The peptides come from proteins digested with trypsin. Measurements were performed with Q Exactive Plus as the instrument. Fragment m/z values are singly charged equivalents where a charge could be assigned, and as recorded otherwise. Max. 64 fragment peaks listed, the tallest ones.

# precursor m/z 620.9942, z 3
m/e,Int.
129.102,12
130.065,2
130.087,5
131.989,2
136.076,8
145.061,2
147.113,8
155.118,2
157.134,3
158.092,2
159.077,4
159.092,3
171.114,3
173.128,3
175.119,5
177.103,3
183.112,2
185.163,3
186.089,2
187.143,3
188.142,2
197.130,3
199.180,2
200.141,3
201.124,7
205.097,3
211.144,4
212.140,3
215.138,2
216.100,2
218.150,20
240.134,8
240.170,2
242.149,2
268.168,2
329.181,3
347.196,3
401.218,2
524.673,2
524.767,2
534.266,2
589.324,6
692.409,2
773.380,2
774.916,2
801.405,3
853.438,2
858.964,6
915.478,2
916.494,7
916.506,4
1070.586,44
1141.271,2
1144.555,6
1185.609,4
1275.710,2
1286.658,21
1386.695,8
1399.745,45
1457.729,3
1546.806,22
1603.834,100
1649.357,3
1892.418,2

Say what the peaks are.
129.102 y1-H2O, 130.087 y1-NH3, 145.061 b2, 147.113 y1, 171.114 internal-LG, 177.103 internal-GF-CO, 187.143 internal-LT-CO, 197.130 internal-LT-H2O, 200.141 y2-H2O, 201.124 y2-NH3, 205.097 internal-GF, 215.138 internal-LT, 218.150 y2, 240.134 b3-H2O, 329.181 y3-H2O, 347.196 y3, 589.324 y5, 773.380 b8-H2O, 801.405 y7, 858.964 y15^2, 1070.586 y9, 1185.609 y10, 1286.658 y11, 1399.745 y12, 1546.806 y13, 1603.834 y14

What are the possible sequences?
GSLGFLTDIRPDELEAK, 99%

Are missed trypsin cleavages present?
None present.

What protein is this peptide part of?
NAD kinase (nadK, Q9HZC0), residues 95 to 111.

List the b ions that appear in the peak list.
b2.

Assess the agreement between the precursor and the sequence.
A theoretical m/z of 620.9949 puts the error at -1.1 ppm.